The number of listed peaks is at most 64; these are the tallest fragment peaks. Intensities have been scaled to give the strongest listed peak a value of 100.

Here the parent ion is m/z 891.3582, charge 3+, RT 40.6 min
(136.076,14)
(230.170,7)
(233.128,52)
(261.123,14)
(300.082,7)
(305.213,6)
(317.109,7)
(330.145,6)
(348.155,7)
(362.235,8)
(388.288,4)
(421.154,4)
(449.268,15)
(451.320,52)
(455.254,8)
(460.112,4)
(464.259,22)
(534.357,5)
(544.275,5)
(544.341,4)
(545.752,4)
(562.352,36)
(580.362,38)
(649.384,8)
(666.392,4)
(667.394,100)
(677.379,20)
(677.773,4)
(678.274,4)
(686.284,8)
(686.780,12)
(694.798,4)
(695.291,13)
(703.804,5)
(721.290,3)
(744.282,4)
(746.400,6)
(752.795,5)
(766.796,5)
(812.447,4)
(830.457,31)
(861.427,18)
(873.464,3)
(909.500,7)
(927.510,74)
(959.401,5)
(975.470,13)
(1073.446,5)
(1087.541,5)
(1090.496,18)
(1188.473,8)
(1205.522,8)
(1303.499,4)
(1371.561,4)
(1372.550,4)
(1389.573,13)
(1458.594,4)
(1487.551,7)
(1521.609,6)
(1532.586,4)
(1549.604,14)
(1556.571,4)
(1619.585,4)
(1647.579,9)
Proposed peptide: [TMTpro]-GSLDS[Phospho]DNDDS[Phospho]DC[Carbamidomethyl]PYSEK[TMTpro]
Est. probability: 99%
Formula: C90[13C]14H162N22[15N]4O49P2S | Matched intensity: 80% | Protein: Electrogenic sodium bicarbonate cotransporter 1 (SLC4A4, Q9Y6R1) | Residues: 1025-1041 | Species: Homo sapiens | Precursor neutral mass: 2671.053 Da | Order taken from the database: S5-D6, S10-D11
Identified fragments:
(136.076,14) <imm Y>
(230.170,7) <n/a>
(233.128,52) <internal PY-CO>
(261.123,14) <internal PY>
(300.082,7) <n/a>
(305.213,6) <intact tag>
(317.109,7) <n/a>
(330.145,6) <internal PYS-H2O>
(348.155,7) <internal PYS>
(362.235,8) <b1>
(388.288,4) <n/a>
(421.154,4) <internal C[Carbamidomethyl]PY>
(449.268,15) <b2>
(451.320,52) <y1>
(455.254,8) <y5-H2O^2>
(460.112,4) <n/a>
(464.259,22) <y5^2>
(534.357,5) <a3>
(544.275,5) <y6^2>
(544.341,4) <b3-H2O>
(545.752,4) <n/a>
(562.352,36) <b3>
(580.362,38) <y2>
(649.384,8) <y3-H2O>
(666.392,4) <n/a>
(667.394,100) <y3>
(677.379,20) <b4>
(677.773,4) <n/a>
(678.274,4) <n/a>
(686.284,8) <n/a>
(686.780,12) <n/a>
(694.798,4) <n/a>
(695.291,13) <n/a>
(703.804,5) <n/a>
(721.290,3) <n/a>
(744.282,4) <n/a>
(746.400,6) <b5-H3PO4>
(752.795,5) <n/a>
(766.796,5) <n/a>
(812.447,4) <y4-H2O>
(830.457,31) <y4>
(861.427,18) <b6-H3PO4>
(873.464,3) <n/a>
(909.500,7) <y5-H2O>
(927.510,74) <y5>
(959.401,5) <b6>
(975.470,13) <b7-H3PO4>
(1073.446,5) <b7>
(1087.541,5) <y6>
(1090.496,18) <b8-H3PO4>
(1188.473,8) <b8>
(1205.522,8) <b9-H3PO4>
(1303.499,4) <b9>
(1371.561,4) <n/a>
(1372.550,4) <n/a>
(1389.573,13) <n/a>
(1458.594,4) <n/a>
(1487.551,7) <b11-H3PO4>
(1521.609,6) <n/a>
(1532.586,4) <n/a>
(1549.604,14) <n/a>
(1556.571,4) <n/a>
(1619.585,4) <n/a>
(1647.579,9) <b12-H3PO4>

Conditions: Organism of origin: Homo sapiens. Sample conditions: run type: fraction series; extract: Fe-NTA phosphopeptide enrichment; fraction: 7. Protein digestion was performed with trypsin. Setup: Orbitrap Ascend, HCD.